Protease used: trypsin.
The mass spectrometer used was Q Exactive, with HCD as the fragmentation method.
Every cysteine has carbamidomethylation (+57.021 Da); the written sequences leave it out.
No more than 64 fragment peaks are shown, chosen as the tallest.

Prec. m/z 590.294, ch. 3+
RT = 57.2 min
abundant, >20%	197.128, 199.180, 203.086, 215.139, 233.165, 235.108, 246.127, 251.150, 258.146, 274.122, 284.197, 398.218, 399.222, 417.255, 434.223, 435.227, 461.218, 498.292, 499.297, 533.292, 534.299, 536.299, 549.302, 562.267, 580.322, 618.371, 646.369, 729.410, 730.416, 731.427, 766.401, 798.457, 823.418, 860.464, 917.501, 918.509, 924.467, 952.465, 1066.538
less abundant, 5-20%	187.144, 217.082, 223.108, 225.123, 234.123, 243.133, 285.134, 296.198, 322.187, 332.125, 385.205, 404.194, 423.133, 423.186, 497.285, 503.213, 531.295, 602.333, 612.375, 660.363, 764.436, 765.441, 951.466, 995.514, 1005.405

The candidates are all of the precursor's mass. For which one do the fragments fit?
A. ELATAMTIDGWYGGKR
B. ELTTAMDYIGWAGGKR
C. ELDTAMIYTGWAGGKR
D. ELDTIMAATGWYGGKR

Pick D, ELDTIMAATGWYGGKR. b and y ion matches: 5 for A, 2 for B, 3 for C and 7 for D.

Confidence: 0.99
Labelled peaks: {"215.139": "a2", "225.123": "b2-H2O", "243.133": "b2", "417.255": "y4", "580.322": "y5", "766.401": "y6", "823.418": "y7", "924.467": "y8", "1066.538": "y10"}